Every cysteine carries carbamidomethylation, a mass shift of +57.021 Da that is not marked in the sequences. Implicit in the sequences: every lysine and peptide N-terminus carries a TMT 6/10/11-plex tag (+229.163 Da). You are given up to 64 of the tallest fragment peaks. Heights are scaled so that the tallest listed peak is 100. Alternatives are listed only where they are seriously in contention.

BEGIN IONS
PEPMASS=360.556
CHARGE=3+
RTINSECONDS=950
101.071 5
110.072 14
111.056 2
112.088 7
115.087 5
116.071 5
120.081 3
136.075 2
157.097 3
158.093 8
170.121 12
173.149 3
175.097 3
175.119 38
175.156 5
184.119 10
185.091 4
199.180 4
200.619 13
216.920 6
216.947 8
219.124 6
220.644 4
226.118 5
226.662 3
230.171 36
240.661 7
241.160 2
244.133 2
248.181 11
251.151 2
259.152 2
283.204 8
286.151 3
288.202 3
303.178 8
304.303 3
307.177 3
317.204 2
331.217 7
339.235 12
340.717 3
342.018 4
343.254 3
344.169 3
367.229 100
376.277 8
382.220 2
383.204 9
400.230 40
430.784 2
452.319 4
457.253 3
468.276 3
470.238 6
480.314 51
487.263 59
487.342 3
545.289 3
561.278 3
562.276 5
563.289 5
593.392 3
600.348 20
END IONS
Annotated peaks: 101.071 [imm. Q]; 110.072 [imm. H]; 112.088 [imm. R-NH3]; 157.097 [SP-CO internal]; 158.093 [y1-NH3]; 175.119 [y1]; 184.119 [b1++]; 185.091 [SP internal]; 200.619 [y3++]; 226.118 [PQ internal]; 230.171 [intact tag]; 240.661 [b2++]; 241.160 [b2++ M+1]; 244.133 [y4++]; 286.151 [y2-NH3]; 303.178 [y2]; 339.235 [a1]; 340.717 [b4++]; 367.229 [b1]; 382.220 [y3-H2O]; 383.204 [y3-NH3]; 400.230 [y3]; 452.319 [a2]; 470.238 [y4-NH3]; 480.314 [b2]; 487.263 [y4]; 593.392 [b3]; 600.348 [y5]
Peptide call: HLLSPQR, probability 99%
Formula: C45[13C]4H83N14[15N]O12
Theoretical neutral mass: 1078.6450 Da
Backbone bonds with an ion: 6 of 6
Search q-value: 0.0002
Neutral mass: 1078.646 Da
Stretches of unproven order: none

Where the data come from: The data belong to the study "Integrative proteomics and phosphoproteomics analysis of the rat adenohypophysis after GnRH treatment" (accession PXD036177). The sample was obtained from Rattus norvegicus. Sample details: material: adenohypophysis; multiplexed conditions: negative control and GnRH (gonadorelin) treated. Proteolysis: trypsin. Instrument used: Q Exactive HF. Fragmentation used: HCD.